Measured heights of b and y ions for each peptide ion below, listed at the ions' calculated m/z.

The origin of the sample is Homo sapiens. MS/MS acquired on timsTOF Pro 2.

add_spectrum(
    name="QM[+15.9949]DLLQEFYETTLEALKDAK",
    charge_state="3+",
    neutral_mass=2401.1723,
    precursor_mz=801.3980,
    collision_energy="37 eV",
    peaks=[(391.128,68,"b3"),(444.263,64,"y8 2+"),(609.832,79,"y11 2+"),(617.296,48,"b5"),(645.393,15,"y6"),(691.364,49,"y12 2+"),(764.898,37,"y13 2+"),(774.436,41,"y7"),(887.520,37,"y8"),(893.449,100,"y15 2+"),(949.991,53,"y16 2+"),(988.567,49,"y9"),(1218.658,26,"y11")]
)

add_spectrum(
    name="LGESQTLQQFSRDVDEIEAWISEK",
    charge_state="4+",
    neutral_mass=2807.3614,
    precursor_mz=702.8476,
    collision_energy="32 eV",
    peaks=[(300.155,54,"b3"),(363.187,39,"y3"),(367.198,43,"y6 2+"),(387.187,48,"b4"),(476.271,38,"y4"),(488.261,51,"y8 2+"),(515.246,50,"b5"),(616.294,31,"b6"),(662.351,53,"y5"),(688.352,65,"b12 2+"),(717.343,29,"y12 2+"),(729.378,42,"b7"),(733.388,99,"y6"),(745.865,49,"b13 2+"),(795.394,45,"y13 2+"),(795.400,96,"b14 2+"),(852.913,25,"b15 2+"),(857.436,31,"b8"),(862.430,100,"y7"),(912.444,54,"y15 2+"),(917.434,71,"b16 2+"),(973.976,62,"b17 2+"),(975.515,30,"y8"),(976.473,71,"y16 2+"),(985.495,35,"b9"),(1038.498,34,"b18 2+"),(1040.503,42,"y17 2+"),(1074.016,22,"b19 2+"),(1104.557,13,"y9"),(1147.569,40,"y19 2+"),(1219.595,21,"b11")]
)

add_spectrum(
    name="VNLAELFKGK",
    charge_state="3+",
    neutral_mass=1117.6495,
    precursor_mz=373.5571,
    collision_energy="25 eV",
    peaks=[(214.119,100,"b2"),(327.203,81,"b3"),(479.298,64,"y4"),(592.382,57,"y5"),(721.424,55,"y6"),(792.461,37,"y7"),(915.530,61,"b8")]
)

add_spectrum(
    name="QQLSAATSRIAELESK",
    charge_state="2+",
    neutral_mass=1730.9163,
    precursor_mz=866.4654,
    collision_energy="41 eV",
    peaks=[(476.271,70,"y4"),(605.314,100,"y5"),(1056.580,64,"b10"),(1204.653,100,"y11"),(1256.659,80,"b12"),(1362.722,57,"y13")]
)